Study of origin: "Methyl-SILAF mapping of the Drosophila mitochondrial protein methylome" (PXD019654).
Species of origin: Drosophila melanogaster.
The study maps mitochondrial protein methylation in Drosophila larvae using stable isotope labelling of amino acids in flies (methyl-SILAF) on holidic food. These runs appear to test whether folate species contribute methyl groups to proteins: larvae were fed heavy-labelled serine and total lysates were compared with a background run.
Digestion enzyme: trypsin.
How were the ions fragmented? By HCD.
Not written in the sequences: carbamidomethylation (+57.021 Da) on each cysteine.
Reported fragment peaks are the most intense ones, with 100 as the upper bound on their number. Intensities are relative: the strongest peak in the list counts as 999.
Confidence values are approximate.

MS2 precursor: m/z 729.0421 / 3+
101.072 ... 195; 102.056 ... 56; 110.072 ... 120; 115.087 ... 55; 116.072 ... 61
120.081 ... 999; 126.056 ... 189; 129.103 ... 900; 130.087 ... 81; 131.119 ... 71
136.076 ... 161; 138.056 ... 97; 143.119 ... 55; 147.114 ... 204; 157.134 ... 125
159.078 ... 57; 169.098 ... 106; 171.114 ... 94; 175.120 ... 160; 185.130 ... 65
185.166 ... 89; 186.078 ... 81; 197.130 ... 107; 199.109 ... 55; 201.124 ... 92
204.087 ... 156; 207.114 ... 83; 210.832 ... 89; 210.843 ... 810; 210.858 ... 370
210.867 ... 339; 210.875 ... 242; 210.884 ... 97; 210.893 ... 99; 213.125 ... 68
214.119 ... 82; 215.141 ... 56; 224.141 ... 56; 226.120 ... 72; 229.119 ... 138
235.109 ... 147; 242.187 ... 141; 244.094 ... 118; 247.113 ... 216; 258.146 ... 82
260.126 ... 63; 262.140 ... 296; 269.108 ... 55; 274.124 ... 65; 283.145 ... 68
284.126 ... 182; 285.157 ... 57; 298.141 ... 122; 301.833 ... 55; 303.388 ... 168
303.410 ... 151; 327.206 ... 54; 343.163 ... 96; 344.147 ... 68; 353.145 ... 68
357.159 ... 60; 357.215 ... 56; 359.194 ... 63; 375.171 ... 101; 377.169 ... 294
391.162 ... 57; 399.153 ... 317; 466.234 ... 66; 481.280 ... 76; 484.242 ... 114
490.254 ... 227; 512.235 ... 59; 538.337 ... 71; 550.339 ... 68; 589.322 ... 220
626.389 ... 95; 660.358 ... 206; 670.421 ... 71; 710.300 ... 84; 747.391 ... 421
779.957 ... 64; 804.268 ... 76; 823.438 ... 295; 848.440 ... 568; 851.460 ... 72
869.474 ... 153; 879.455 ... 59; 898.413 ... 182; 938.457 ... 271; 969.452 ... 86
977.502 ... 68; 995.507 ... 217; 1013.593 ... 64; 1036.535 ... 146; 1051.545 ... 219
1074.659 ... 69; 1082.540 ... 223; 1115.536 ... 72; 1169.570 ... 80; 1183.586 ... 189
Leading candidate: LKIGDVQDFSSFTSAVIDDK (prob. 99%)
Modifications: none
Precursor error: +4.3 ppm
Protein: Multifunctional fusion protein (P5CDh1, Q8T3P0)
Protein positions: 386-405
Taxon: Drosophila melanogaster
Peak identities: 120.081 is imm(F) | 129.103 is y1-H2O | 848.440 is y8 | 747.391 is y7 | 262.140 is y2 | 377.169 is y3 | 490.254 is y4 | 1082.540 is y10 | 589.322 is y5 | 995.507 is y9 | 660.358 is y6 | 147.114 is y1 | 101.072 is imm(Q) | 869.474 is b8 | 242.187 is b2 | 343.163 is internal-DVQ | 626.389 is b6 | 258.146 is internal-SAV | 130.087 is y1-NH3 | 1169.570 is y11 | 851.460 is b8-H2O | 344.147 is internal-IDD | 977.502 is y9-H2O | 260.126 is internal-TSA | 359.194 is internal-TSAV | 391.162 is internal-QDF